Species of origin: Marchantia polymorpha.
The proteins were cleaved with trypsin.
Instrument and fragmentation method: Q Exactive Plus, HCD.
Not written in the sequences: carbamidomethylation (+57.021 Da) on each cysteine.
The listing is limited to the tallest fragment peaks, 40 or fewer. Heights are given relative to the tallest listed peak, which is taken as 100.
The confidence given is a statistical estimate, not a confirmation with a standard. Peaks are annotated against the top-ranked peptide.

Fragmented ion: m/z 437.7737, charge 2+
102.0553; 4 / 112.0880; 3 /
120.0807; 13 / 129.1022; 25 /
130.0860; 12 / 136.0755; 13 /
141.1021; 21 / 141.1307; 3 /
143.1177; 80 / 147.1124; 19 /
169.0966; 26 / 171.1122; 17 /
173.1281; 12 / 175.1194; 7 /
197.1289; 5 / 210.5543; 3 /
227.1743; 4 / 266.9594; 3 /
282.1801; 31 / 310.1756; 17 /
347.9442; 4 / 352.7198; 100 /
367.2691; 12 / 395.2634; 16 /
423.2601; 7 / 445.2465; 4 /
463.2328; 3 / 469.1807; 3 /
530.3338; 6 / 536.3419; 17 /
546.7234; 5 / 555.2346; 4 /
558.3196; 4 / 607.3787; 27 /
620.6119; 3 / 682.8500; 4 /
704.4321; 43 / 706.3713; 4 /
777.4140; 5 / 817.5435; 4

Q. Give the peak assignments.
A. y1 (147.1124), y2 (310.1756), y3 (423.2601), y4 (536.3419), y5 (607.3787), y6 (704.4321), y6++ (352.7198), b2 (171.1122), y1-H2O (129.1022), y1-NH3 (130.0860), a2 (143.1177), internal PA-CO (141.1021), internal PA (169.0966), internal LI (227.1743), internal LPA (282.1801), internal LPAL (395.2634), imm Y (136.0755)

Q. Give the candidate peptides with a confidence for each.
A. GLPALIYK
Confidence: confident, 99%

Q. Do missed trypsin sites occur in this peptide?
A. Zero.

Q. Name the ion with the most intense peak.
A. The signal at m/z 352.7198 corresponds to y6++, namely the last 6 residues (PALIYK), charge 2+.